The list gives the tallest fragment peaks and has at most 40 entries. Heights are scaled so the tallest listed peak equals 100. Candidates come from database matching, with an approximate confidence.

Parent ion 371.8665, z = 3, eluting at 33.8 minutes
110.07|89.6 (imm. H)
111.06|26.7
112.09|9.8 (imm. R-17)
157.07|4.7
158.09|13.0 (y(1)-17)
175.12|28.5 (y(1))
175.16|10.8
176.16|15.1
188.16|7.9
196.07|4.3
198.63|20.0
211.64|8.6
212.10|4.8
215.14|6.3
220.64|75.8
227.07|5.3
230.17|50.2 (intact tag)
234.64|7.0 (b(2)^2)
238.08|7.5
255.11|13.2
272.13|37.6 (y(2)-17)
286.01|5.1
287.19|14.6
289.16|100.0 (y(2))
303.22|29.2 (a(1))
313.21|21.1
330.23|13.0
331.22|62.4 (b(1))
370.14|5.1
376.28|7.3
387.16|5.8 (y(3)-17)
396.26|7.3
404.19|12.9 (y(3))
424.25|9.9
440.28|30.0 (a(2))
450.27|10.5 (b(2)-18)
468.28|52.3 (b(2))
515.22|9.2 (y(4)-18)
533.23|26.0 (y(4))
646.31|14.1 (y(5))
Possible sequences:
  (tmt)-THLEN(deam)NR	99%
Mods: a TMT 6/10/11-plex tag on the N-terminus and deamidation on N5 | Formula: C43[13C]4H77N14[15N]O16 | Calculated monoisotopic mass: 1112.5777 Da | Backbone bonds with an ion: 6 of 6 | Protein: 26S proteasome non-ATPase regulatory subunit 2 (PSMD2, Q13200) | Taxon: Homo sapiens | Observed mass: 1112.578 Da | Order not shown by the fragments: none

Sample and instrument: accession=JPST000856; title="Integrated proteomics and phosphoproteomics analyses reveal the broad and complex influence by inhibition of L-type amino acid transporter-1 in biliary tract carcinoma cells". Species: Homo sapiens. Sample conditions: strain: KKU-213; material: biliary tract cancer cells; extract: whole proteome. The digesting enzyme was trypsin. The instrument in this experiment was Q Exactive.